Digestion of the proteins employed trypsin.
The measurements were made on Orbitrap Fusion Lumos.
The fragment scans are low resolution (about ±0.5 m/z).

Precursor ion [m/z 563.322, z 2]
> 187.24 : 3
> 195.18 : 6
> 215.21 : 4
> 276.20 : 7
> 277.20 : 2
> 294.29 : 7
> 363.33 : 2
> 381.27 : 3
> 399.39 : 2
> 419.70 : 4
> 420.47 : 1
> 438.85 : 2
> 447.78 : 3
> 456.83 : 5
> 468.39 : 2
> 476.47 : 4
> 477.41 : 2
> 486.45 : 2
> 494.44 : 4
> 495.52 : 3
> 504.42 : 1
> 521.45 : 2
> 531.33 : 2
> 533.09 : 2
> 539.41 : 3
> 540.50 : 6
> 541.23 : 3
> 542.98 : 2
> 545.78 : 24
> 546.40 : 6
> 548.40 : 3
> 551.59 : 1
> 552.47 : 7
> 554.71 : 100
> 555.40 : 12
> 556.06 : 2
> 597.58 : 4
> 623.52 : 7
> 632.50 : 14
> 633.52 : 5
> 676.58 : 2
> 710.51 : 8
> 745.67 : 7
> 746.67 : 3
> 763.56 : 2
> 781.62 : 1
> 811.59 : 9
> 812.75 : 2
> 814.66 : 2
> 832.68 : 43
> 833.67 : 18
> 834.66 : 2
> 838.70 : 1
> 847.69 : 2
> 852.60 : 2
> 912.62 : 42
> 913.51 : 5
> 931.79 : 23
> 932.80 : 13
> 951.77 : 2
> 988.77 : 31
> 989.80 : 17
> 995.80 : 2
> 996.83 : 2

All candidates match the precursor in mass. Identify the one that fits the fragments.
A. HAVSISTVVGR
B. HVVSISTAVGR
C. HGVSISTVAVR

Answer: C

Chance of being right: 99%
Assignments:
- 554.71: prec-18^2
- 832.68: y(8)
- 988.77: y(10)
- 931.79: y(9)
- 833.67: y(8) M+1
- 989.80: y(10) M+1
- 632.50: y(6)
- 932.80: y(9) M+1
- 294.29: b(3)
- 745.67: y(7)
- 195.18: b(2)
- 633.52: y(6) M+1
- 476.47: b(5)-18
- 494.44: b(5)
- 381.27: b(4)
- 746.67: y(7) M+1
- 951.77: b(10)
- 852.60: b(9)
- 477.41: b(5)-18 M+1
- 781.62: b(8)